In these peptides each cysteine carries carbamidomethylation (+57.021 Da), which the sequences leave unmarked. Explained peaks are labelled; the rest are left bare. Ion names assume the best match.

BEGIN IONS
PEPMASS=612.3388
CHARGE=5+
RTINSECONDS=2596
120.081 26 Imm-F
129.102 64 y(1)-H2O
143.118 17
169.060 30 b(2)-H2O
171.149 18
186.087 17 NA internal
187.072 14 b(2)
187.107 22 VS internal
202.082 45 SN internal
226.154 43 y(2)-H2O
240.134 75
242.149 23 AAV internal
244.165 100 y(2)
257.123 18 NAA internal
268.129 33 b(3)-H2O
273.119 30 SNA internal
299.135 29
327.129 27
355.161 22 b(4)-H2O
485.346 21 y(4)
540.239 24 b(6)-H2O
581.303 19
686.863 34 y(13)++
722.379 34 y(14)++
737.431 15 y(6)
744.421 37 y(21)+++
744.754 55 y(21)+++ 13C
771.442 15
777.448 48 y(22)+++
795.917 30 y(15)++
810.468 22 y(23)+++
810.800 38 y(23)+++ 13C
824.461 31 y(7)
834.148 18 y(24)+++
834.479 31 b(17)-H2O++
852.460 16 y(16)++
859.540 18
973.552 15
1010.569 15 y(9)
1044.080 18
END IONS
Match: EGVSNAAVVSAKLKLFAFGGTSVSHDKLPK (confidence 0.90)
Calculated mass: 3056.6659 Da; Precursor error: -2.7 ppm; Bonds covered: 14 of 29; Protein: Ectoderm-neural cortex protein 1 (ENC1, O14682); Location: 432-461; Organism: Homo sapiens; Precursor neutral mass: 3056.658 Da

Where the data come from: Taxon: Homo sapiens. Enzymatic digestion was performed using trypsin. Fragmentation was carried out by HCD.